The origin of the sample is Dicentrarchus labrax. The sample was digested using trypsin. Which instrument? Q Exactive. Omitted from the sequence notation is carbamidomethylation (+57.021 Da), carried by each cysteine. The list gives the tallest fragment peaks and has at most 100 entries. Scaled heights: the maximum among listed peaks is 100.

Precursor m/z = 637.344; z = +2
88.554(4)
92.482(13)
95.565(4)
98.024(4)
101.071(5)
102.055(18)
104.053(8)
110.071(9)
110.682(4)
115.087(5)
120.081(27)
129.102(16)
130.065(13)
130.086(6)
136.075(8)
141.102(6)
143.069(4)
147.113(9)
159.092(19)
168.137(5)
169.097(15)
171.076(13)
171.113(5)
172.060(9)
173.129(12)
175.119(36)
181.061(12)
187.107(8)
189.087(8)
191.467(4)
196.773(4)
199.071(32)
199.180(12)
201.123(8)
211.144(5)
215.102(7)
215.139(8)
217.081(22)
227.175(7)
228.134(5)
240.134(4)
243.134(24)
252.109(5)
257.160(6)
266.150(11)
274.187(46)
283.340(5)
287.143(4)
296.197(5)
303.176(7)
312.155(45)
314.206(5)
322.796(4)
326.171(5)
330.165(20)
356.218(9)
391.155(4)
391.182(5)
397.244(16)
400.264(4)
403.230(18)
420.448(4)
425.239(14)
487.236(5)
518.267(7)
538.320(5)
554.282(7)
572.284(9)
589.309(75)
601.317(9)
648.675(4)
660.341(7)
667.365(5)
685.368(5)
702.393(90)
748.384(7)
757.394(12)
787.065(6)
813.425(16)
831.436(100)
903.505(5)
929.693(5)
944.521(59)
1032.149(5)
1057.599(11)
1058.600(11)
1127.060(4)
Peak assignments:
175.119  y1 +R
274.187  y2 +V
403.230  y3 +E
589.309  y4 +W
702.393  y5 +L
831.436  y6 +E
944.521  y7 +L
1057.599  y8 +L
217.081  b2 +ES
330.165  b3 +L
257.160  y2-NH3
813.425  y6-H2O
199.071  b2-H2O
312.155  b3-H2O
425.239  b4-H2O
554.282  b5-H2O
667.365  b6-H2O
102.055  a1
189.087  a2
173.129  int. SL-CO
199.180  int. LL-CO
201.123  int. SL
215.139  int. LE-CO
227.175  int. LL
243.134  int. LE
296.197  int. SLL-H2O
314.206  int. SLL
356.218  int. LLE
159.092  Imm-W
1058.600  y8 M+1
Candidate: ESLLELWEVR
ID confidence: 99%
Monoisotopic mass: 1272.6714 Da | Bonds covered: 8 of 9 | Protein match: Spectrin alpha chain, non-erythrocytic 1 (sptan1, A0A8C4ER16) | Position in protein: 450-459 | Species: Dicentrarchus labrax | Neutral mass: 1272.673 Da | Order not shown by the fragments: E1-S2